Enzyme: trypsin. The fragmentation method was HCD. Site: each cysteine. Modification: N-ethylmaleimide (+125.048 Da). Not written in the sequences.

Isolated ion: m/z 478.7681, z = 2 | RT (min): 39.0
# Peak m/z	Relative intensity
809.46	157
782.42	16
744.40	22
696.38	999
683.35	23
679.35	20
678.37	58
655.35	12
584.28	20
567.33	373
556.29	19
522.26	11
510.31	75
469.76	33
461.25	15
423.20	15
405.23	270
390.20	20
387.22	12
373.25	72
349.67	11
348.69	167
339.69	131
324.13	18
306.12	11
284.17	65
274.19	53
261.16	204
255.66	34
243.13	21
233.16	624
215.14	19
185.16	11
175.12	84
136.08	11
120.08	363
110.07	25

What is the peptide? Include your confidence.
FLEGHVVR (prob. 0.99)

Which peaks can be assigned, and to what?
Imm-H 110.07
Imm-F 120.08
y1 175.12
LE-CO internal 215.14
a2 233.16
LE internal 243.13
y4++ 255.66
b2 261.16
y2 274.19
y5++ 284.17
EGH-H2O internal 306.12
EGH internal 324.13
y6-H2O++ 339.69
y6++ 348.69
y3 373.25
b3 390.20
y7++ 405.23
EGHV internal 423.20
p-H2O++ 469.76
y4 510.31
a5 556.29
y5 567.33
b5 584.28
a6 655.35
y6-H2O 678.37
y6-NH3 679.35
b6 683.35
y6 696.38
b7 782.42
y7 809.46